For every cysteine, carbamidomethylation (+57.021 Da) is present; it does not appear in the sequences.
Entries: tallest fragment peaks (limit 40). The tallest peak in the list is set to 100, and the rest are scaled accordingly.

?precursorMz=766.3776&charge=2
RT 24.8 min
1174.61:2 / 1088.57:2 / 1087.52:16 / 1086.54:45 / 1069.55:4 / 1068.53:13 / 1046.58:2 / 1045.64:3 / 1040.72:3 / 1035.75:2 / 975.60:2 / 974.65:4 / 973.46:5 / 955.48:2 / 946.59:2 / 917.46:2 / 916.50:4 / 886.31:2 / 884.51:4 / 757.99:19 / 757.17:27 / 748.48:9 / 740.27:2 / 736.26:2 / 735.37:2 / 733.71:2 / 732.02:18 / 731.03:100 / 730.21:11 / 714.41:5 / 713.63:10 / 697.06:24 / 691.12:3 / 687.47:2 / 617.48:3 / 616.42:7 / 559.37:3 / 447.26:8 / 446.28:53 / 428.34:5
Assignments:
* 446.28 = y4
* 559.37 = y5
* 616.42 = y6
* 687.47 = y7
* 1045.64 = y11
* 916.50 = b9
* 973.46 = b10
* 1086.54 = b11
* 428.34 = y4-H2O
* 955.48 = b10-H2O
* 1068.53 = b11-H2O
* 757.17 = precursor-H2O 2+
* 447.26 = y4 13C
* 617.48 = y6 13C
* 917.46 = b9 13C
* 1046.58 = y11 13C
* 1087.52 = b11 13C
Top candidate: EDEIASEAAGIPTTK
Probability correct: 99%
Modifications: none
Theoretical neutral mass: 1530.7413 Da
Precursor mass error: -0.4 ppm
Matched intensity: 46%
Bond coverage: 5 of 14
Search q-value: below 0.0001
Observed mass: 1530.741 Da
Order taken from the database: E1-I4, A5-A8, P12-K15

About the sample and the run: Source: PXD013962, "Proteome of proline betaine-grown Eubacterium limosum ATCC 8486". Source species: Eubacterium limosum. Recorded for this sample: strain: ATCC 8486; material: cells; medium: defined medium with 50 mM proline betaine; treatment: growth substrate proline betaine. The protease here was trypsin. Measurements were performed with Orbitrap Fusion as the instrument. Low-resolution MS/MS; allow 0.5 m/z on fragment masses.